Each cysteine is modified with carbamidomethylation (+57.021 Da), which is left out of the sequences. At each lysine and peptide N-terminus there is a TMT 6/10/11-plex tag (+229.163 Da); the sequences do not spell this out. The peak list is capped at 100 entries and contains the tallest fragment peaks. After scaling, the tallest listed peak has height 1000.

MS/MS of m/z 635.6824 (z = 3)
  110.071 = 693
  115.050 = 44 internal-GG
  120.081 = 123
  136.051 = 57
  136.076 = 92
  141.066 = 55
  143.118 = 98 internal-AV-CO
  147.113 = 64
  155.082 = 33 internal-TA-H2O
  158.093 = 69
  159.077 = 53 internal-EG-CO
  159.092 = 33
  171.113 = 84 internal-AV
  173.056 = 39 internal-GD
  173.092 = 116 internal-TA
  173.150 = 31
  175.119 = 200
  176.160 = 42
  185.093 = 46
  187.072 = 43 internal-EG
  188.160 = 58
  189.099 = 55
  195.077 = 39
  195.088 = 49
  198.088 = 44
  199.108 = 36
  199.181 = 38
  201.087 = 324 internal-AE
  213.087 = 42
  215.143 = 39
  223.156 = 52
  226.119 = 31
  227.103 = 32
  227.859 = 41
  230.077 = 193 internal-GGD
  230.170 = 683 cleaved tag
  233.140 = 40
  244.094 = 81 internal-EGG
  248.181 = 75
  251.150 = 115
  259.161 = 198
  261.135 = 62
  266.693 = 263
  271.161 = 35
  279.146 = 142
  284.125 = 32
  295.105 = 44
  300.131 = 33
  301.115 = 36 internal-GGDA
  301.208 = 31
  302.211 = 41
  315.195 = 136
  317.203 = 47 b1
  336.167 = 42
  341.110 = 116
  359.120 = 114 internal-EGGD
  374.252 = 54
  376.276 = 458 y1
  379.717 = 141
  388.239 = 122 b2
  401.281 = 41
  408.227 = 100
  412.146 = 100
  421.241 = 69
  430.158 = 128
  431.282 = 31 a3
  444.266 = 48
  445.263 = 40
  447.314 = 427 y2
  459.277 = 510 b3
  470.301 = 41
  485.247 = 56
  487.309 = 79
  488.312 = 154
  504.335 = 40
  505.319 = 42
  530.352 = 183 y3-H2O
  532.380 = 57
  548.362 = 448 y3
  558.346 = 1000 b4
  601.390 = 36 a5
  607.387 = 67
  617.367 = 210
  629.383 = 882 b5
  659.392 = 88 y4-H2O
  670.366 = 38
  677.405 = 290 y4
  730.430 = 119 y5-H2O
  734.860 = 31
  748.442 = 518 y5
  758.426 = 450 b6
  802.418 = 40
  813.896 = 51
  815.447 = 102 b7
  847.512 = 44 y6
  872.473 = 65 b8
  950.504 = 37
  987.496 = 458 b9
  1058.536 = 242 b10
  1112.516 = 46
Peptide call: SAAVAEGGDAVAETAK (0.99)
Modifications: only the fixed ones
Formula: C75[13C]8H139N19[15N]2O29
Calculated monoisotopic mass: 1904.0257 Da
Cleavages seen: 15 of 15
Protein match: A-kinase anchor protein 200 (Akap200, Q9VLL3)
Residues: 80-95

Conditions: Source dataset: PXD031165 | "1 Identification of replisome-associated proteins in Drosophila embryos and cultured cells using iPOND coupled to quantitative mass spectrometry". Organism of origin: Drosophila melanogaster. The sample: extract: iPOND streptavidin pull-down of EdU-labelled nascent chromatin; multiplexed conditions: EdU pulse and thymidine chase replicates. The protein sample was treated with trypsin for digestion. Note that fragmentation was by HCD.